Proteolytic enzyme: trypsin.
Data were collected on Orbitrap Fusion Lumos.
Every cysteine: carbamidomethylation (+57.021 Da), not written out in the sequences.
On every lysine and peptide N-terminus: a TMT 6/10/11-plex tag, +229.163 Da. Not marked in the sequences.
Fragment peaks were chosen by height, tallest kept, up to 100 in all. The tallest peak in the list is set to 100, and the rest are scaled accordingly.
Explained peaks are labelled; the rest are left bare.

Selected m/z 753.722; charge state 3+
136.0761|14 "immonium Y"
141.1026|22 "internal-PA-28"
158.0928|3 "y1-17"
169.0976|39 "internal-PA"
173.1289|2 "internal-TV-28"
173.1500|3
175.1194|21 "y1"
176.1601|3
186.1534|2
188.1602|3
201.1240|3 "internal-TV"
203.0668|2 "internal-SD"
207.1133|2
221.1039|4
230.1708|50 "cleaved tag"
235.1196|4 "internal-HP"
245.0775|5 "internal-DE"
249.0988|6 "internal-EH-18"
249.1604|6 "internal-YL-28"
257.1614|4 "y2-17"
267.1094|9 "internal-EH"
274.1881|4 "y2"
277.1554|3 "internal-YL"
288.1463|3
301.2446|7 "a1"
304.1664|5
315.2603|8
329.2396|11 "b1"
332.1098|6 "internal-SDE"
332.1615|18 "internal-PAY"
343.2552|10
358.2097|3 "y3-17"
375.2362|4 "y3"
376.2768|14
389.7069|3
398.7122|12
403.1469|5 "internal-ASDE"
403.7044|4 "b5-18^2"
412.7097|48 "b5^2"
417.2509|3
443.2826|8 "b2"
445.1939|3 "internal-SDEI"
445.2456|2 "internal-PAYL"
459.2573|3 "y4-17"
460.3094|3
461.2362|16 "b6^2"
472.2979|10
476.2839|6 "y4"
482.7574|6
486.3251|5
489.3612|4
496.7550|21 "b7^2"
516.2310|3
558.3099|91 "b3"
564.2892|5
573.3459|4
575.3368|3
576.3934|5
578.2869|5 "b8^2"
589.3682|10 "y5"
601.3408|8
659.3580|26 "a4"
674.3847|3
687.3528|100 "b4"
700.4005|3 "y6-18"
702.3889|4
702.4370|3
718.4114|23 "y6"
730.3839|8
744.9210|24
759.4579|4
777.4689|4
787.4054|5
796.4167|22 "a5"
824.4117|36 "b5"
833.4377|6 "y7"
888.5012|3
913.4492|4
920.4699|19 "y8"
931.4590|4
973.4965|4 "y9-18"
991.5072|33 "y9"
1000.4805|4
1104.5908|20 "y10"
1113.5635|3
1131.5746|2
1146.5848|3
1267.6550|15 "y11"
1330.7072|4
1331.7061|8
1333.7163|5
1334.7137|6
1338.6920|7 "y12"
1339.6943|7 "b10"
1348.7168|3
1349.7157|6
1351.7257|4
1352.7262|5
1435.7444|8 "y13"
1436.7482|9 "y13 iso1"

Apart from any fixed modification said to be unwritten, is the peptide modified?
No reportable modification.

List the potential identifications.
VNDEHPAYLASDEITTVR
Reliability: 0.99
Other possibilities: n/a